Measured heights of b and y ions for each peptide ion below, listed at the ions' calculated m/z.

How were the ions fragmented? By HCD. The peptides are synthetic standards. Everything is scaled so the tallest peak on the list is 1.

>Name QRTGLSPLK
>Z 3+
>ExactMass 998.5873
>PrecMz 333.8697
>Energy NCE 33
mz,RA,annotation
147.113,1.00,y1
179.128,0.24,y3++
193.611,0.02,b3++
222.122,0.02,b4++
222.644,0.04,y4++
260.197,0.57,y2
285.167,0.12,b2
322.180,0.02,b6++
357.250,0.71,y3
370.706,0.15,b7++
386.215,0.05,b3
436.272,0.02,y8++
443.236,0.99,b4
444.282,0.35,y4
556.320,0.34,b5
614.387,0.01,y6
643.352,0.06,b6
740.405,0.04,b7
//

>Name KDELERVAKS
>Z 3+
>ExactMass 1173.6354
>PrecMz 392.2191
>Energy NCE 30
mz,RA,annotation
106.050,0.97,y1
234.145,0.21,y2
244.129,0.15,b2
305.182,0.15,y3
345.201,0.06,y6++
373.172,0.06,b3
386.203,0.35,b6++
401.743,0.24,y7++
404.250,0.03,y4
435.738,0.12,b7++
466.264,0.26,y8++
471.256,0.38,b8++
523.777,1.00,y9++
535.304,0.15,b9++
560.352,0.12,y5
689.394,0.26,y6
802.478,0.29,y7
941.505,0.44,b8
//

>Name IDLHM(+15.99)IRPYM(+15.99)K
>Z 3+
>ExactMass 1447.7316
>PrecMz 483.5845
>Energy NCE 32
mz,RA,annotation
147.113,0.18,y1
229.118,0.46,b2
294.148,0.07,y2
342.202,0.01,b3
355.686,0.01,y5++
370.194,0.08,b6++
412.228,0.06,y6++
448.245,0.03,b7++
479.261,0.04,b4
485.746,0.18,y7++
496.771,0.01,b8++
554.264,1.00,y4
578.303,0.10,b9++
610.818,0.51,y9++
626.297,0.07,b5
651.820,0.04,b10++
668.331,0.81,y10++
710.365,0.11,y5
823.449,0.17,y6
970.485,0.19,y7
//

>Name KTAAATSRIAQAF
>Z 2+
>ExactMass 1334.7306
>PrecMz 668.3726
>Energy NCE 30
mz,RA,annotation
166.086,0.24,y1
230.150,0.24,b2
237.123,0.20,y2
301.187,0.16,b3
365.182,0.11,y3
372.224,0.18,b4
443.261,0.18,b5
486.285,0.09,b10++
544.309,0.11,b6
550.315,0.89,b11++
792.436,0.24,y7
893.484,0.49,y8
900.526,0.13,b9
964.521,0.64,y9
971.563,0.18,b10
1035.558,0.49,y10
1106.595,1.00,y11
1207.643,0.89,y12
//